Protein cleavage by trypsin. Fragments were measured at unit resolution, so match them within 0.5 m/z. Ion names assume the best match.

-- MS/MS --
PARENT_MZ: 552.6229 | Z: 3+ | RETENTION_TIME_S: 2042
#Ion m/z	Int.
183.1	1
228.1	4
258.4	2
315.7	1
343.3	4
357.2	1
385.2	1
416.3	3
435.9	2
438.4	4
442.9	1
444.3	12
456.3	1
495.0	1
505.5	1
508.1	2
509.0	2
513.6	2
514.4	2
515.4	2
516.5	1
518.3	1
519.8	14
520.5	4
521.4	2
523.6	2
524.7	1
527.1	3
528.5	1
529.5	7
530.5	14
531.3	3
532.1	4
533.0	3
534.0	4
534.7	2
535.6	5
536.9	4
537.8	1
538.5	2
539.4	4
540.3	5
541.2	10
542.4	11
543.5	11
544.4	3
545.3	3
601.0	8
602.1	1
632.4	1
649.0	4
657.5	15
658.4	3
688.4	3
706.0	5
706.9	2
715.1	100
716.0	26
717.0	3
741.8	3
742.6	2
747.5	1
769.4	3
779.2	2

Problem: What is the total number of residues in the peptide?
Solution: Length: 14 residues.

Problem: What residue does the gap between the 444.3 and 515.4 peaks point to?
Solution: Observed 71.1, residue mass 71.0, matched to alanine (A).

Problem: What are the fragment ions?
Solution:
mz,ion
228.1,b(2)
343.3,b(3)
444.3,y(3)
515.4,y(4)
519.8,y(13)(3+)
539.4,b(5)-H2O
540.3,b(5)-NH3
541.2,y(9)-H2O(2+)
601.0,y(10)(2+)
657.5,y(11)(2+)
715.1,y(12)(2+)
769.4,b(7)

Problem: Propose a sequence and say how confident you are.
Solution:
- VKDLTPDQEDAIRR: 0.90

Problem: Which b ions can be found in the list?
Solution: b2, b3 and b7.

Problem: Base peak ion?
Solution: m/z 715.1 is assigned as y(12)(2+), that is, the last 12 residues (DLTPDQEDAIRR), charge 2+.